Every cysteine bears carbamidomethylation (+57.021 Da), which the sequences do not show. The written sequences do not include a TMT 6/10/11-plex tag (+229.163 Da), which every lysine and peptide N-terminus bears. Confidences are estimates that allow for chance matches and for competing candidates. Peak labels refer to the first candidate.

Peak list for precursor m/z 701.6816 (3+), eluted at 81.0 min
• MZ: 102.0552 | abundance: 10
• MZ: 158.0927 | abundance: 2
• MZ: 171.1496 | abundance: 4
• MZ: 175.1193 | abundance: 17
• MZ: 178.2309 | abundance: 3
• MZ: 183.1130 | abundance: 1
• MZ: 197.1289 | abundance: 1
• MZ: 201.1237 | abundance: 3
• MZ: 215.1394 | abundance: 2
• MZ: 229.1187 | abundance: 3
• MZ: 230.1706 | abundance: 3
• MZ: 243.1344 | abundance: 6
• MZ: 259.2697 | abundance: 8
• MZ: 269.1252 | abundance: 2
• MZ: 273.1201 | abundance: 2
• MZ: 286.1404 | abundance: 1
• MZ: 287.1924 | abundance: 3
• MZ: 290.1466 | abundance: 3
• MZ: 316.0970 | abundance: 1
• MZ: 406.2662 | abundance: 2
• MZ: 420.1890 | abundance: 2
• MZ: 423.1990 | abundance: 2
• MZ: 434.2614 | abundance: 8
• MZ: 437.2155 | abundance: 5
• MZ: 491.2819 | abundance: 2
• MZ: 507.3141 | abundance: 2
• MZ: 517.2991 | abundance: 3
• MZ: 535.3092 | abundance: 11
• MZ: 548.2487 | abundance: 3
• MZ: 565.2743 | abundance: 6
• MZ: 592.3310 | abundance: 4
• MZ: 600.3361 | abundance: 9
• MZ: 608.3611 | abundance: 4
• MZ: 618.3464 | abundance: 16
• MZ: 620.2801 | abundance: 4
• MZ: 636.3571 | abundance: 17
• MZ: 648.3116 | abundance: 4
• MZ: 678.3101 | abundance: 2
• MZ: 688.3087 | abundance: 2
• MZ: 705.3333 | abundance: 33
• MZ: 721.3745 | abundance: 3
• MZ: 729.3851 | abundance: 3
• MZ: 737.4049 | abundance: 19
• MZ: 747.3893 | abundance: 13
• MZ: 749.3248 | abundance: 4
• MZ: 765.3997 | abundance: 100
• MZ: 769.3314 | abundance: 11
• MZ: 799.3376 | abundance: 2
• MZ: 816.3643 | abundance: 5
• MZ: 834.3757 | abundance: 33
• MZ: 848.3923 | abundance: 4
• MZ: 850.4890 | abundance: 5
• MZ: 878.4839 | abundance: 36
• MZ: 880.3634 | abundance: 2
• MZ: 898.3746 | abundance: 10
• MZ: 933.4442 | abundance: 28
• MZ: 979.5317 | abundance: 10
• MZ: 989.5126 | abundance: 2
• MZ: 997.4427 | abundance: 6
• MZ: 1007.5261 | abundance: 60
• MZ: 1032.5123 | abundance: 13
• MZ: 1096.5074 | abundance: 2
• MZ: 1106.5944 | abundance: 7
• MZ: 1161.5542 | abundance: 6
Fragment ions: 175.1193 -> y(1), 290.1466 -> y(2), 437.2155 -> y(3), 565.2743 -> y(4), 769.3314 -> y(6), 898.3746 -> y(7), 997.4427 -> y(8), 1096.5074 -> y(9), 287.1924 -> b(1), 434.2614 -> b(2), 535.3092 -> b(3), 636.3571 -> b(4), 765.3997 -> b(5), 878.4839 -> b(6), 1007.5261 -> b(7), 1106.5944 -> b(8), 158.0927 -> y(1)-NH3, 273.1201 -> y(2)-NH3, 420.1890 -> y(3)-NH3, 548.2487 -> y(4)-NH3, 648.3116 -> y(5)-CH4SO, 705.3333 -> y(6)-CH4SO, 834.3757 -> y(7)-CH4SO, 880.3634 -> y(7)-H2O, 933.4442 -> y(8)-CH4SO, 1032.5123 -> y(9)-CH4SO, 1161.5542 -> y(10)-CH4SO, 517.2991 -> b(3)-H2O, 618.3464 -> b(4)-H2O, 747.3893 -> b(5)-H2O, 989.5126 -> b(7)-H2O, 406.2662 -> a(2), 507.3141 -> a(3), 608.3611 -> a(4), 737.4049 -> a(5), 850.4890 -> a(6), 979.5317 -> a(7), 201.1237 -> internal EV-CO, 215.1394 -> internal EL-CO, 229.1187 -> internal EV, 243.1344 -> internal EL, 286.1404 -> internal VEG, 102.0552 -> imm E, 230.1706 -> whole tag
Peptide: GFTTELEVVEGM(ox)QFDR (prob. 99%)
Modifications: oxidation on M12; Chemical formula: C89[13C]4H144N21[15N]O31S; Precursor mass error: +1.7 ppm; Share of listed intensity explained: 89%; Bonds covered: 14 of 15; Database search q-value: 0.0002; Precursor neutral mass: 2102.023 Da

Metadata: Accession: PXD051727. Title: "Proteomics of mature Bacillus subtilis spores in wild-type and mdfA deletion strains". In terms of species, the sample is from Bacillus subtilis PY79. The sample: strain: PY79; material: mature spores; extract: high pH reversed-phase peptide fraction; fraction: 2. The digestion used trypsin. The instrument was Orbitrap Fusion.